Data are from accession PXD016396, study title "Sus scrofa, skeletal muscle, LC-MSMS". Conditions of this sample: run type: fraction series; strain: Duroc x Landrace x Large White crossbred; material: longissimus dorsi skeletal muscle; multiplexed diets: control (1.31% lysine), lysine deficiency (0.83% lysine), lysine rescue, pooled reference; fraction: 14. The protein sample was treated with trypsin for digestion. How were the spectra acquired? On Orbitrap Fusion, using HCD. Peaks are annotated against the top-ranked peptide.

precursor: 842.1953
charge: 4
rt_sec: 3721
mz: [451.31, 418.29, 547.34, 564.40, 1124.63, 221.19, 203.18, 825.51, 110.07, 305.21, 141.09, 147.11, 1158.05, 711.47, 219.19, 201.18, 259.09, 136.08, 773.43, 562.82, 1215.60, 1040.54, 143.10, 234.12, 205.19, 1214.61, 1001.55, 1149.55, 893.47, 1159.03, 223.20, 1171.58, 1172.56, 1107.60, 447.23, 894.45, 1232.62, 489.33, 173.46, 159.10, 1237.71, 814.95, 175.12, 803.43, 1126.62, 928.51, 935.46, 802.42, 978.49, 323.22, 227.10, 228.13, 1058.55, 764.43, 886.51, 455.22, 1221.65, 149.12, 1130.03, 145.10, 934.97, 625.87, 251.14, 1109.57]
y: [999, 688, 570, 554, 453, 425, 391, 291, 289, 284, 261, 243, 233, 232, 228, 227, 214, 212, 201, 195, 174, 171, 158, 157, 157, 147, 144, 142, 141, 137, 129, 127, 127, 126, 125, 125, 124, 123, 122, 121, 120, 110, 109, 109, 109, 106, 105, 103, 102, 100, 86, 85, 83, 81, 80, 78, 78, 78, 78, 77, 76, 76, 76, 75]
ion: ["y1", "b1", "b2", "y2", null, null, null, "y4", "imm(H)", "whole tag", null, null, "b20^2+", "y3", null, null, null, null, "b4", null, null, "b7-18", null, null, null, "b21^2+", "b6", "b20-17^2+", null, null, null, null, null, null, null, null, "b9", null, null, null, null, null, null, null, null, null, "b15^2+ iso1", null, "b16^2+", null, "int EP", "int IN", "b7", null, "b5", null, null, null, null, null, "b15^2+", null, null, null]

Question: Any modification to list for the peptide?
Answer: Yep: an iTRAQ 8-plex tag on the N-terminus and an iTRAQ 8-plex tag on K26.

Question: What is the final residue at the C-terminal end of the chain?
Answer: That is lysine (K).

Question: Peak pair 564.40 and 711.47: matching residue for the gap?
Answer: The spacing comes out at 147.07. That corresponds to phenylalanine (F), residue mass 147.07.

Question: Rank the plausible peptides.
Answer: (itraq8)-IEPELDGSSPVTSHDSSTNGLINFIK(itraq8) (99%)